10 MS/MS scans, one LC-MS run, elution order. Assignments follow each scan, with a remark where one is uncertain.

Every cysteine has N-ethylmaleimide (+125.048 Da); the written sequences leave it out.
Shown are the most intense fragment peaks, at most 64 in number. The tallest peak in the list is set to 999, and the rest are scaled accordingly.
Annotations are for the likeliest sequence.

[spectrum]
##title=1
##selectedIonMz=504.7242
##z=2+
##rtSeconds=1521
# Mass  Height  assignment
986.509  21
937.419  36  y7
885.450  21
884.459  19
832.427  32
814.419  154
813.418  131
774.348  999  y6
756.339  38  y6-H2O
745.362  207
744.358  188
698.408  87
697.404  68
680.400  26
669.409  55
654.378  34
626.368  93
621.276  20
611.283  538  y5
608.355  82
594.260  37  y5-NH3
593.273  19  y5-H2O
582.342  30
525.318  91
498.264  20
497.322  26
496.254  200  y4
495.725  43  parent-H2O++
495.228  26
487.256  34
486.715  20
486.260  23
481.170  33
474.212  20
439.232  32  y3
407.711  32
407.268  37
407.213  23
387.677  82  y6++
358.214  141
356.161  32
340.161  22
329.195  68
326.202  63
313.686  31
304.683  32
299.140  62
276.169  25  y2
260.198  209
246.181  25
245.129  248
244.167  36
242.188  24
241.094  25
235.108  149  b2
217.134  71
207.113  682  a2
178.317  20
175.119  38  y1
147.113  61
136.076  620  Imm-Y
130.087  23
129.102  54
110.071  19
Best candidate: AYYDGYTR
How sure: 99%
Modifications: none; Elemental formula: C46H61N11O15; Error: -1.0 ppm; Cleavages seen: 7 of 7; Residues whose order the peaks leave open: none

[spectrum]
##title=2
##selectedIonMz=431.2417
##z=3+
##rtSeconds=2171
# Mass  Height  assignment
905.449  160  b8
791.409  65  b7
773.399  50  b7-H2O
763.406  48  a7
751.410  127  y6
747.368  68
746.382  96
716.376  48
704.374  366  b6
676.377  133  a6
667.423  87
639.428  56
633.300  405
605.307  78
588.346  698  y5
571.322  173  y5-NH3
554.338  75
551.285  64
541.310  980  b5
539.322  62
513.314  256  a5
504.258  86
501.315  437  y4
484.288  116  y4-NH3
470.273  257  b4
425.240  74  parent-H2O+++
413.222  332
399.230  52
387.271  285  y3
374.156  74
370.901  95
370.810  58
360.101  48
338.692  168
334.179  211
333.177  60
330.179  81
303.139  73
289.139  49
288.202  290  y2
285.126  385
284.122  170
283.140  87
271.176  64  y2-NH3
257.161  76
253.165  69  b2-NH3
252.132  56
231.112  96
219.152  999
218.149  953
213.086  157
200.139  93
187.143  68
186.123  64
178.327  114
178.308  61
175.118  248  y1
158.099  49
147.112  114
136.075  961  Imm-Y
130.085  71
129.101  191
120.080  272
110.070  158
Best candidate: LREAAYSNVLR
How sure: 99%
Modifications: none; Elemental formula: C56H94N18O17; Error: -0.9 ppm; Cleavages seen: 7 of 10; Residues whose order the peaks leave open: L1-A4

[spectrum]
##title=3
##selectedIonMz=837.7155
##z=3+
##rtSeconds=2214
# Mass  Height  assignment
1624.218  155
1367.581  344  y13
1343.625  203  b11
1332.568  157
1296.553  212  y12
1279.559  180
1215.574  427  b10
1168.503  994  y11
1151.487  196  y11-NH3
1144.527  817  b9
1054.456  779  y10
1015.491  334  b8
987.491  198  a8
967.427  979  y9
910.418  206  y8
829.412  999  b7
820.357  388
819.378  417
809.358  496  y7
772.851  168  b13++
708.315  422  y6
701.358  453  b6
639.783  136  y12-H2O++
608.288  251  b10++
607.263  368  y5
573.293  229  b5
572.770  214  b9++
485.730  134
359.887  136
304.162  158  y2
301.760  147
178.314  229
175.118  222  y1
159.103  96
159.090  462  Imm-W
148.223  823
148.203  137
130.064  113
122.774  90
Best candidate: SRSELQQWEAQNSGTTTSSEER
How sure: 99%
Modifications: none; Elemental formula: C100H159N33O43; Error: -0.9 ppm; Cleavages seen: 15 of 21; Residues whose order the peaks leave open: S1-L5, S18-E20

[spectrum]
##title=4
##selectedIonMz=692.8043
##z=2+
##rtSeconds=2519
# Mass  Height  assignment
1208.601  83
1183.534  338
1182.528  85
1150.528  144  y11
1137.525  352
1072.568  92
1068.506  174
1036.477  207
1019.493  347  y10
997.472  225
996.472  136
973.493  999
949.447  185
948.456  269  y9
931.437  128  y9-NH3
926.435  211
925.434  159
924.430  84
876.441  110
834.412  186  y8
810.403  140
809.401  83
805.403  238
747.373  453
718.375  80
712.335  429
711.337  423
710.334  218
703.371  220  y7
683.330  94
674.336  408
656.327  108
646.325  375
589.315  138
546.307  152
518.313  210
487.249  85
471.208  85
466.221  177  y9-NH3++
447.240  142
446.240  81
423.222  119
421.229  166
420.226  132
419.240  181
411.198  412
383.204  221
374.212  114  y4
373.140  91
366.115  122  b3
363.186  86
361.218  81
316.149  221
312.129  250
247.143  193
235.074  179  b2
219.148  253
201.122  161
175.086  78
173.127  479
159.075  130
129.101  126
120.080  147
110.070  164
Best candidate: M(ox)SMANMSIEAGAR
How sure: 90%
Modifications: oxidation on M1; Elemental formula: C53H93N17O20S3; Error: -0.3 ppm; Cleavages seen: 6 of 12; Residues whose order the peaks leave open: M1-S2, S7-E9, A10-R13

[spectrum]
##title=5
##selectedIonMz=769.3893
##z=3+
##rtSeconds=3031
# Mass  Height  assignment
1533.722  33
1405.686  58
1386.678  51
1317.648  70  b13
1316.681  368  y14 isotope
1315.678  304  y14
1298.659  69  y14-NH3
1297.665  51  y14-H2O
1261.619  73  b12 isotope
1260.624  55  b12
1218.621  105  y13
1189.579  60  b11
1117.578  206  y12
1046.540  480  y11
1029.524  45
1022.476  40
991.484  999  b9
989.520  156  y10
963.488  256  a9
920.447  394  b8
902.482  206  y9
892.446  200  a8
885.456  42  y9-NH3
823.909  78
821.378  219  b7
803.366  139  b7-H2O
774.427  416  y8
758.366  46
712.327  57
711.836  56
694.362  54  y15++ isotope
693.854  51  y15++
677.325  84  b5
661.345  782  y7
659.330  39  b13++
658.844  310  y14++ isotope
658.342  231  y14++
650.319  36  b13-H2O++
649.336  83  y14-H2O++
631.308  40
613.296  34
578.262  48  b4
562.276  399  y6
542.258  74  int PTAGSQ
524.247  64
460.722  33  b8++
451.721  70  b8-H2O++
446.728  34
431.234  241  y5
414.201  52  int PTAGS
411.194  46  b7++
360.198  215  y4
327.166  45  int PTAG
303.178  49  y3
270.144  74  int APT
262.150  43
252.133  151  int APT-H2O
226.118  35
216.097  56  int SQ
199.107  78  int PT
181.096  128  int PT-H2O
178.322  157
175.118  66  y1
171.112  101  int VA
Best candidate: YREEVGSVAPTAGSQIVMAGGAR
How sure: 99%
Modifications: none; Elemental formula: C97H160N30O33S; Error: -1.0 ppm; Cleavages seen: 17 of 22; Residues whose order the peaks leave open: Y1-E4, G6-S7, G21-A22

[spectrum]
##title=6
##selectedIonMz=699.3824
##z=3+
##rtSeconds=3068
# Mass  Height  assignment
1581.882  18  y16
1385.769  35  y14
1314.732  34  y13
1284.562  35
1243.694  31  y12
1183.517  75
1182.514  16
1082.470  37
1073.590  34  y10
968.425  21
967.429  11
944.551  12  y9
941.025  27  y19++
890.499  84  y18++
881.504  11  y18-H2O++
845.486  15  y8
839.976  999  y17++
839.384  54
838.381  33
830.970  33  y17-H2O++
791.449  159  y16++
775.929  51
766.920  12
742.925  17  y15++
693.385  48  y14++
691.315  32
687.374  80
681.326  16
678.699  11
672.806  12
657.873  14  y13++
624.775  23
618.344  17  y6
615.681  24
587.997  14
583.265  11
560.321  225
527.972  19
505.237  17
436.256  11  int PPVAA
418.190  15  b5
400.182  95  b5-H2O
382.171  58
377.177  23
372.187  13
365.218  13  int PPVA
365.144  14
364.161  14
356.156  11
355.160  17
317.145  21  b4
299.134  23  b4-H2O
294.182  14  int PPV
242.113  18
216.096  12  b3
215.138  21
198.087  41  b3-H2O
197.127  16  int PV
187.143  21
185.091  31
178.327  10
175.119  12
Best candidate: GSATTPPVAAGIEVARPTVSSK
How sure: 99%
Modifications: none; Elemental formula: C90H154N26O31; Error: -0.9 ppm; Cleavages seen: 12 of 21; Residues whose order the peaks leave open: G1-A3, G11-I12, A15-R16, P17-K22
Further peaks fit a co-eluting peptide: ITTNEFWQSDR, 2+, precursor 698.83. Ions: 175.119 y1; 215.138 b2; 377.177 y3; 505.237 y4; 691.315 y5; 838.381 y6; 967.429 y7; 1182.514 y9

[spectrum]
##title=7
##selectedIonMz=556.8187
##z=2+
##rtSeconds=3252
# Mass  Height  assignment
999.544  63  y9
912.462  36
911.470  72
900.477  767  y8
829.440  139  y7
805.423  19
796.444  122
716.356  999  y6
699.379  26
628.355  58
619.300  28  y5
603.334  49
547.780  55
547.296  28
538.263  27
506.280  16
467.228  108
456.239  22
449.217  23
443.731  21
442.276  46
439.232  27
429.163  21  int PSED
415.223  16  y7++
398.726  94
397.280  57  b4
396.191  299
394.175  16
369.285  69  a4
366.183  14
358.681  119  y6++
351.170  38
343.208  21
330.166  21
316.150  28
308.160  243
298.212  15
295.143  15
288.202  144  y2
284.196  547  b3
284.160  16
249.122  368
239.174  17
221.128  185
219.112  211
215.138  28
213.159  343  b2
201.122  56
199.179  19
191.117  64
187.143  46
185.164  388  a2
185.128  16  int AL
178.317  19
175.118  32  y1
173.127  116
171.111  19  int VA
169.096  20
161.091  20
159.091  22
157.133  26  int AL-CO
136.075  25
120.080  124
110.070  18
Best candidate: IVALPSEDLR
How sure: 99%
Modifications: none; Elemental formula: C49H85N13O16; Error: -0.8 ppm; Cleavages seen: 7 of 9; Residues whose order the peaks leave open: S6-D8

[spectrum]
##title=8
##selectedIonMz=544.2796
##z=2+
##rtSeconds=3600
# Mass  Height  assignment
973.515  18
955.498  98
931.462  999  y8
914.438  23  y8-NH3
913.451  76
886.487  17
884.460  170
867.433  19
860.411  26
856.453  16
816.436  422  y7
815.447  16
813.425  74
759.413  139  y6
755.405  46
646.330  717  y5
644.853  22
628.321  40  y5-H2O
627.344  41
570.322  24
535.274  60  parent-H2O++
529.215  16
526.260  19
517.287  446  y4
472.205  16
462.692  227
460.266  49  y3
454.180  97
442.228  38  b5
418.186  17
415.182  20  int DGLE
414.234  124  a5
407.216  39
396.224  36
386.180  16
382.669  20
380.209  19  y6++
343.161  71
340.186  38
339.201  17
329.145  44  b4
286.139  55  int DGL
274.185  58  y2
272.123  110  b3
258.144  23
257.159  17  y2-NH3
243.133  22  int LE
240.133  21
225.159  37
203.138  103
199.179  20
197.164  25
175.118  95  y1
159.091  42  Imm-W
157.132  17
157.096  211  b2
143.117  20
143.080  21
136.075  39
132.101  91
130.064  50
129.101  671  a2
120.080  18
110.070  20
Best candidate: GVDGLEGWVR
How sure: 99%
Modifications: none; Elemental formula: C48H74N14O15; Error: -1.1 ppm; Cleavages seen: 8 of 9; Residues whose order the peaks leave open: G1-V2

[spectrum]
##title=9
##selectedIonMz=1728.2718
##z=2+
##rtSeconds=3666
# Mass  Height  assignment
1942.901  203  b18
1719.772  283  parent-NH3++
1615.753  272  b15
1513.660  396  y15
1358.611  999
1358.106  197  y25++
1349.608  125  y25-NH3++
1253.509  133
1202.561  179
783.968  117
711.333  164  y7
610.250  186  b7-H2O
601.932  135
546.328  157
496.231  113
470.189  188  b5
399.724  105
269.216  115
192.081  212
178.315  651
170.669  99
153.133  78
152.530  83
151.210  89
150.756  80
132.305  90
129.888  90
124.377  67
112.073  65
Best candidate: (pyro)-QDSVGSAIPLHNYSYQQAPGGNEQGYGSAYGEK
How sure: 60%

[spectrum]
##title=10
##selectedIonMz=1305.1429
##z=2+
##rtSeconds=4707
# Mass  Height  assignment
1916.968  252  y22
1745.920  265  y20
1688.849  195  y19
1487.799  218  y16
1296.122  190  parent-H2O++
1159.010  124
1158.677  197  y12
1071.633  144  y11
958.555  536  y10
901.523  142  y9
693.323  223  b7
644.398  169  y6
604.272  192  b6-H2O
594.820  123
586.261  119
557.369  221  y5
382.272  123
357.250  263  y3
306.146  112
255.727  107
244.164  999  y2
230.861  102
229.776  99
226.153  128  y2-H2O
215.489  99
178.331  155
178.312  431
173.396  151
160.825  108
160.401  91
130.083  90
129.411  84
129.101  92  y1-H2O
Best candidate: SAQSTFAGNGGGSGGSQSLGGSLSSLLPK
How sure: 90%
Modifications: none; Elemental formula: C108H177N33O42; Error: -0.6 ppm; Cleavages seen: 12 of 28; Residues whose order the peaks leave open: S1-A7, G8-N9, G11-S13, G14-Q17, G21-L23, S25-L26, P28-K29

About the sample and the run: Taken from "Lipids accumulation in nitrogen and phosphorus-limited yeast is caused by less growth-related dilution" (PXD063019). Species in the dataset: Yarrowia lipolytica and Rhodotorula toruloides. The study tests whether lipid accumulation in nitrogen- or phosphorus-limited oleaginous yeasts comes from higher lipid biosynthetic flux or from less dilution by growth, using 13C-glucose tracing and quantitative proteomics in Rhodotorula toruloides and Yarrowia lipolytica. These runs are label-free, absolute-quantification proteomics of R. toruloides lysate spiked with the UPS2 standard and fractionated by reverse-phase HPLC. Sample conditions: strain: IFO0880; material: cells; method: label-free data-dependent acquisition, Orbitrap Fusion Lumos. Digestion of the proteins employed trypsin. Method used for fragmentation: HCD.